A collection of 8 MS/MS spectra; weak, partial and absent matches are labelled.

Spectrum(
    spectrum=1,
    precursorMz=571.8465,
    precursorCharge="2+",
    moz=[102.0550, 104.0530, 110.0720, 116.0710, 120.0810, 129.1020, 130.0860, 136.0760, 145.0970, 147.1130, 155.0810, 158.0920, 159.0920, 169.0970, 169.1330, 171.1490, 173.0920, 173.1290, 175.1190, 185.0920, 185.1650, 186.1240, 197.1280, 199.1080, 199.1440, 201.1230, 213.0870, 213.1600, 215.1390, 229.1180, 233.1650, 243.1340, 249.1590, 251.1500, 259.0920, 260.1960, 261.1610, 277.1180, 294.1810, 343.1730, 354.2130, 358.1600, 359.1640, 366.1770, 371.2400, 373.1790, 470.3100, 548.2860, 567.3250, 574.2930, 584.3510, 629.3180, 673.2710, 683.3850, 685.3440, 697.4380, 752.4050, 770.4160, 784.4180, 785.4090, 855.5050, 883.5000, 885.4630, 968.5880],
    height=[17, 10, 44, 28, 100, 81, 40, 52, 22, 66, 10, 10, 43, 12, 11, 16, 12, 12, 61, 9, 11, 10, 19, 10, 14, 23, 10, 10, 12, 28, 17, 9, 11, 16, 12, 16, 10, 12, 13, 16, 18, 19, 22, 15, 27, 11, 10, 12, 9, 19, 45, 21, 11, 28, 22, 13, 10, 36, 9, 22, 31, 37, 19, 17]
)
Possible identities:
- RQGLIDSLIK, 90%
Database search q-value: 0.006; Taxon: Neurospora crassa; Observed mass: 1141.678 Da; Stretches of unproven order: R1-D6
Identified fragments: 129.10 y1-H2O | 130.09 y1-NH3 | 147.11 y1 | 260.20 y2 | 683.39 b6 | 752.41 b7-H2O | 770.42 b7 | 855.51 a8 | 883.50 b8

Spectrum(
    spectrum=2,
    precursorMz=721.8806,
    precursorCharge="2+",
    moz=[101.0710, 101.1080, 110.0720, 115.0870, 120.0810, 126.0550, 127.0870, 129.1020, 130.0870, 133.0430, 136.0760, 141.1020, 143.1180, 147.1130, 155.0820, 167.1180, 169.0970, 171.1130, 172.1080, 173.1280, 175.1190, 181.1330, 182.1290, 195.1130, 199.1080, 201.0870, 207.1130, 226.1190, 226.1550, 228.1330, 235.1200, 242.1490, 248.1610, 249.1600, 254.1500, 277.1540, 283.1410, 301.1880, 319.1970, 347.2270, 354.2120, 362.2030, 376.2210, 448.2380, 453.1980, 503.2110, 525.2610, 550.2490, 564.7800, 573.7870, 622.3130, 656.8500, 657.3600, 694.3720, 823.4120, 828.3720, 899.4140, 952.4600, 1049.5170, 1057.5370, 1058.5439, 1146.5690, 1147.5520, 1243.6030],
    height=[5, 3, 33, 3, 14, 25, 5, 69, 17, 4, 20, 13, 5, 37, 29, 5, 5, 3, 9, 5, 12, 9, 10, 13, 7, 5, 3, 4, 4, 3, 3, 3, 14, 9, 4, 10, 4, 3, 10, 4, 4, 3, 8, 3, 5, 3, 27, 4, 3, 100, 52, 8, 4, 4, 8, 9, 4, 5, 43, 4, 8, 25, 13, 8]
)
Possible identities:
- KAPPPEEFVEATK, 99%
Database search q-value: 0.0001; Taxon: Neurospora crassa; Observed mass: 1441.747 Da; Stretches of unproven order: K1-A2, F8-V9
Identified fragments: 101.11 a1 | 120.08 imm(F) | 129.10 y1-H2O | 130.09 y1-NH3 | 141.10 internal AP-CO | 147.11 y1 | 167.12 internal PP-CO | 169.10 internal AP | 182.13 b2-H2O | 195.11 internal PP | 201.09 internal EA | 248.16 y2 | 301.19 y3-H2O | 319.20 y3 | 448.24 y4 | 453.20 internal PPEE | 503.21 internal PEEF | 525.26 y9(2+) | 550.25 internal PPPEE | 564.78 y10-H2O(2+) | 573.79 y10(2+) | 622.31 y11(2+) | 694.37 y6 | 823.41 y7 | 952.46 y8 | 1049.52 y9 | 1146.57 y10 | 1243.60 y11

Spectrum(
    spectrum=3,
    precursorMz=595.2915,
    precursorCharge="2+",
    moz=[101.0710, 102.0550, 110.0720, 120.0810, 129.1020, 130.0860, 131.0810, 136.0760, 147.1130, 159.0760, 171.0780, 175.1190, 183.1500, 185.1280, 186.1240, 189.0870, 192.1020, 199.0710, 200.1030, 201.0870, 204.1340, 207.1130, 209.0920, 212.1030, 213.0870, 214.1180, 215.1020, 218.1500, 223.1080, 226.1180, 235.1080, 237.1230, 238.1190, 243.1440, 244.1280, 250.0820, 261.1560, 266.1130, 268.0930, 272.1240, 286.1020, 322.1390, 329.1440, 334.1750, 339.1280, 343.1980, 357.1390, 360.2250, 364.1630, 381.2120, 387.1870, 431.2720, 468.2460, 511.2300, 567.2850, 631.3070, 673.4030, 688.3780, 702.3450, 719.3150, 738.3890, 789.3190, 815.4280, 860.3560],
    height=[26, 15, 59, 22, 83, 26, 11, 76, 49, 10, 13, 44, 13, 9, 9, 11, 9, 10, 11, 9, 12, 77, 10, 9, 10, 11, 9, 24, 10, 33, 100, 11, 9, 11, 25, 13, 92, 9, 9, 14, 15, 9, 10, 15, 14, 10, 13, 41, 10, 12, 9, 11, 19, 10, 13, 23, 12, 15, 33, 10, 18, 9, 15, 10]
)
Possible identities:
- ESSAIAYSYAK, 99%
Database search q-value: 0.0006; Taxon: Neurospora crassa; Observed mass: 1188.568 Da; Stretches of unproven order: E1-A4
Identified fragments: 102.06 a1 | 129.10 y1-H2O | 130.09 y1-NH3 | 136.08 imm(Y) | 147.11 y1 | 189.09 a2 | 199.07 b2-H2O | 218.15 y2 | 286.10 b3-H2O | 322.14 internal AYS | 343.20 internal SAIA | 357.14 b4-H2O | 381.21 y3 | 468.25 y4 | 631.31 y5 | 702.35 y6 | 815.43 y7

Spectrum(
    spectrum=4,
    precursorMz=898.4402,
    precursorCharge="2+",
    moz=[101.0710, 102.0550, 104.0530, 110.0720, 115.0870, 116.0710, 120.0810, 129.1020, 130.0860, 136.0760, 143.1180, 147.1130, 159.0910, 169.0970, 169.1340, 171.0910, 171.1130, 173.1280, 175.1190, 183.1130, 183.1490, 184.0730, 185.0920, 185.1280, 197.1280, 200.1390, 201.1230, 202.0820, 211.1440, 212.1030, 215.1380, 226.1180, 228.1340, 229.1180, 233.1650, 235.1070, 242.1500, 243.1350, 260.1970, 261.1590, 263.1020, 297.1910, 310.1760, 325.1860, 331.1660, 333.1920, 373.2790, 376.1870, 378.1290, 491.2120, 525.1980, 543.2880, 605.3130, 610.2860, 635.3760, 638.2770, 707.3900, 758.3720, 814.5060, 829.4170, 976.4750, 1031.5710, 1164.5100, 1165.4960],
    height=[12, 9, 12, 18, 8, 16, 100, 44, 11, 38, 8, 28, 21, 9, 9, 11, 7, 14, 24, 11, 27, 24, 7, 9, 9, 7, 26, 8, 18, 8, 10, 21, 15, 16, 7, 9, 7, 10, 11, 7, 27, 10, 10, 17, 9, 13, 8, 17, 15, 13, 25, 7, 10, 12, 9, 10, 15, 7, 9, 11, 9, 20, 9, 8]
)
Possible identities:
- LNSGFDMPQVGFGLWK, 90%
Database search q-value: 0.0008; Taxon: Neurospora crassa; Observed mass: 1794.866 Da; Stretches of unproven order: L1-N2, S3-M7, P8-V10, G11-L14
Identified fragments: 101.07 imm(Q) | 104.05 imm(M) | 120.08 imm(F) | 129.10 y1-H2O | 130.09 y1-NH3 | 147.11 y1 | 159.09 imm(W) | 200.14 a2 | 228.13 b2 | 325.19 internal PQV | 333.19 y2 | 707.39 y6 | 1031.57 y9

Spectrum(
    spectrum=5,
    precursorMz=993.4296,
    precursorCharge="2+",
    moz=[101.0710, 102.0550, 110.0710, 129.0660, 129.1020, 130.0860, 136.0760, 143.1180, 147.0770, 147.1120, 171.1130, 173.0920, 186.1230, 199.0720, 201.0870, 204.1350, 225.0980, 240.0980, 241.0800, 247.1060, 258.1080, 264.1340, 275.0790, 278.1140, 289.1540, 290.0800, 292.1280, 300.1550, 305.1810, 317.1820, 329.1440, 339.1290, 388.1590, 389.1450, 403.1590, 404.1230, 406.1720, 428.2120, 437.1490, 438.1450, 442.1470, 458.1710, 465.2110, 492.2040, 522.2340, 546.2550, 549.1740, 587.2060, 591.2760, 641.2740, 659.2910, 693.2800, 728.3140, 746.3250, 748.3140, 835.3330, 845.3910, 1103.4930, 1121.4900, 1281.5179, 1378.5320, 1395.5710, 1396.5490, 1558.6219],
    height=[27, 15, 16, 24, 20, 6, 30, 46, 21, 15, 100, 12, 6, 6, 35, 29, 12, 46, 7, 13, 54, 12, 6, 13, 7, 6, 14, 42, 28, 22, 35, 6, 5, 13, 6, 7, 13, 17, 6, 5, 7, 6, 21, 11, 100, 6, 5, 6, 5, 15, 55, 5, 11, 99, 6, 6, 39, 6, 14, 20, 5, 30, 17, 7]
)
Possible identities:
- VAEQYNC(cam)EFVSHGC(cam)TGK, 99%
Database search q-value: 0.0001; Taxon: Neurospora crassa; Observed mass: 1984.845 Da; Stretches of unproven order: V1-A2, E8-F9
Identified fragments: 101.07 imm(Q) | 102.06 imm(E) | 110.07 imm(H) | 129.10 y1-H2O | 130.09 y1-NH3 | 136.08 imm(Y) | 143.12 a2 | 147.11 y1 | 171.11 b2 | 173.09 internal AE-CO | 186.12 y2-H2O | 201.09 internal AE | 204.14 y2 | 225.10 internal SH | 240.10 internal EQ-H2O | 258.11 internal EQ | 264.13 internal QY-CO | 275.08 internal NC(cam) | 278.11 internal YN | 290.08 internal C(cam)E | 292.13 internal QY | 300.16 b3 | 305.18 y3 | 329.14 internal AEQ | 404.12 internal NC(cam)E | 406.17 internal QYN | 428.21 b4 | 437.15 internal C(cam)EF | 438.15 internal YNC(cam) | 442.15 internal SHGC(cam) | 465.21 y4 | 492.20 internal AEQY | 522.23 y5 | 591.28 b5 | 641.27 y11(2+) | 659.29 y6 | 728.31 y7-H2O | 746.33 y7 | 835.33 y14-NH3(2+) | 845.39 y8 | 1103.49 y10-H2O | 1121.49 y10 | 1281.52 y11 | 1378.53 y12-NH3 | 1395.57 y12 | 1558.62 y13

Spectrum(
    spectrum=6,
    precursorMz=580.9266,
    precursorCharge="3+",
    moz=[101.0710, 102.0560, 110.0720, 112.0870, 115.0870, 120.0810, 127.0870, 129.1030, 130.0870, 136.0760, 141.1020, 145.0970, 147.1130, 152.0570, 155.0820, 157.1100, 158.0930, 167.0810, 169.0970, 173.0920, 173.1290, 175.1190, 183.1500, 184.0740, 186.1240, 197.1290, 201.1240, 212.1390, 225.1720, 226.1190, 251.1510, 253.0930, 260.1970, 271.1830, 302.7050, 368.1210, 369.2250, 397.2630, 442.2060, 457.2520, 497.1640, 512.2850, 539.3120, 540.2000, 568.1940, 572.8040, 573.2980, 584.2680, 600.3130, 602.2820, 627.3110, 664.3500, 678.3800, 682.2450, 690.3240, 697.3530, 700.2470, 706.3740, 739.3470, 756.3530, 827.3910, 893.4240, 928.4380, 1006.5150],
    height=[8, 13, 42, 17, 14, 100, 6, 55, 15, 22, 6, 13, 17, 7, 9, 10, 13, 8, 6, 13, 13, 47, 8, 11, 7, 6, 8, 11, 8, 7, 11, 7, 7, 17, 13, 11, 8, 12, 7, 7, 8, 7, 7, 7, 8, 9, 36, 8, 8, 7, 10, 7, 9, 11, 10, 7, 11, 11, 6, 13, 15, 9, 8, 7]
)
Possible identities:
- KT(ph)TSDSLTAEDDHLK, 40%
- KTTS(ph)DSLTAEDDHLK, 30%
- KTTSDS(ph)LTAEDDHLK, 15%
- KTT(ph)SDSLTAEDDHLK, 15%
Same sequence; the site is what is uncertain.
Taxon: Neurospora crassa; Observed mass: 1739.758 Da
Identified fragments (first sequence): 102.06 imm(E) | 110.07 imm(H) | 129.10 y1-H2O | 130.09 y1-NH3 | 147.11 y1 | 212.14 b2-H3PO4 | 260.20 y2 | 368.12 internal DDH | 497.16 internal EDDH | 512.29 y4 | 602.28 b6-H3PO4 | 627.31 y5 | 682.25 b6-H2O | 756.35 y6 | 827.39 y7 | 928.44 y8

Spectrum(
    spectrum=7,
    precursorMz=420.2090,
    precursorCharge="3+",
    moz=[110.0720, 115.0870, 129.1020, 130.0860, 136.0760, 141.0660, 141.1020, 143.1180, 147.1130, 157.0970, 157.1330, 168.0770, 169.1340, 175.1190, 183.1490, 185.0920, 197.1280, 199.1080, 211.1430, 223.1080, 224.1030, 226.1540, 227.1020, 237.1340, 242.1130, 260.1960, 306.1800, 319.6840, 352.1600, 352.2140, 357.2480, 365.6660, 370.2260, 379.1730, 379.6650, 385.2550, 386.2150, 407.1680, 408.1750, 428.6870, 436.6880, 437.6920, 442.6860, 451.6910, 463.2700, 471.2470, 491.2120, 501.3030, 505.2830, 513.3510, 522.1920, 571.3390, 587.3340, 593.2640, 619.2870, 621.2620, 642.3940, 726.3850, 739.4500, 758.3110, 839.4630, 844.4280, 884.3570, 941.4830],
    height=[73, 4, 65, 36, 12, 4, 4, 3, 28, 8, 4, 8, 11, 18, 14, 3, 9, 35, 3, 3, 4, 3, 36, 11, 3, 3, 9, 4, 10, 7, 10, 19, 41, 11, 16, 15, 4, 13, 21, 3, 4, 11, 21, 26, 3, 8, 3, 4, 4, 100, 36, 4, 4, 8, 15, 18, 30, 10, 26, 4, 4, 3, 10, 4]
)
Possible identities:
- (pyro)-QGTHDVHGSPLK, 99%
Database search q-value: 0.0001; Taxon: Neurospora crassa; Observed mass: 1257.605 Da; Stretches of unproven order: Q1-H4
Identified fragments: 110.07 imm(H) | 129.10 y1-H2O | 130.09 y1-NH3 | 141.07 a2 | 147.11 y1 | 242.11 a3 | 260.20 y2 | 319.68 y6(2+) | 352.16 internal HDV | 357.25 y3 | 379.17 a4 | 379.67 b7(2+) | 407.17 b4 | 408.18 b8(2+) | 442.69 b9-H2O(2+) | 451.69 b9(2+) | 491.21 b10-H2O(2+) | 501.30 y5 | 522.19 b5 | 593.26 a6 | 621.26 b6 | 758.31 b7 | 884.36 b9-H2O

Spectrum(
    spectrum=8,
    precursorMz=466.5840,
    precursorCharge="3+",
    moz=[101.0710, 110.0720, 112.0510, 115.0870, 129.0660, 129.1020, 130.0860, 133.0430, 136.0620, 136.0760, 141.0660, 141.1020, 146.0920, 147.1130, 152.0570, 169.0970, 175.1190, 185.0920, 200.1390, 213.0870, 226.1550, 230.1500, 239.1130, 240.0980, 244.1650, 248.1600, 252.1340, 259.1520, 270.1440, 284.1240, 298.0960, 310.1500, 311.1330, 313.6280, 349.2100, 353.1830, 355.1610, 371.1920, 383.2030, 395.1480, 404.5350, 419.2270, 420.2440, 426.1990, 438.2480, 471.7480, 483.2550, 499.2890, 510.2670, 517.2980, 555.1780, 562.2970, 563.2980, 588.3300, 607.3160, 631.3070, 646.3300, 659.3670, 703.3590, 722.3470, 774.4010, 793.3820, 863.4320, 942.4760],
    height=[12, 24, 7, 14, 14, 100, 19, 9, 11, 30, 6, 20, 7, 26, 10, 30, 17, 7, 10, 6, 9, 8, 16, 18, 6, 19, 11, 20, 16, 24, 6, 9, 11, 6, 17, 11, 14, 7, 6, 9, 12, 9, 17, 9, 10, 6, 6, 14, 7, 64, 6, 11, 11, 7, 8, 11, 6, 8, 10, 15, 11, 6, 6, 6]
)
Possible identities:
- QQAKPADAAPATTK, 99%
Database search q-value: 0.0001; Taxon: Neurospora crassa; Observed mass: 1396.730 Da; Stretches of unproven order: Q1-K4, P5-A6
Identified fragments: 101.07 a1 | 129.10 y1-H2O | 130.09 y1-NH3 | 147.11 y1 | 230.15 y2-H2O | 239.11 b2-H2O | 240.10 b2-NH3 | 248.16 y2 | 252.13 internal PAT-H2O | 259.15 y5(2+) | 270.14 internal PAT | 284.12 internal PAD | 310.15 b3-H2O | 311.13 b3-NH3 | 349.21 y3 | 355.16 internal PADA | 371.19 internal PATT | 420.24 y4 | 426.20 internal PADAA | 438.25 b4-H2O | 471.75 y10(2+) | 499.29 y5-H2O | 517.30 y5 | 588.33 y6 | 607.32 b6-NH3 | 659.37 y7 | 722.35 b7-NH3 | 774.40 y8 | 793.38 b8-NH3 | 863.43 b9-H2O | 942.48 y10

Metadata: The sample analysed here came from Neurospora crassa. The digesting enzyme was trypsin. For these measurements the instrument was Q Exactive.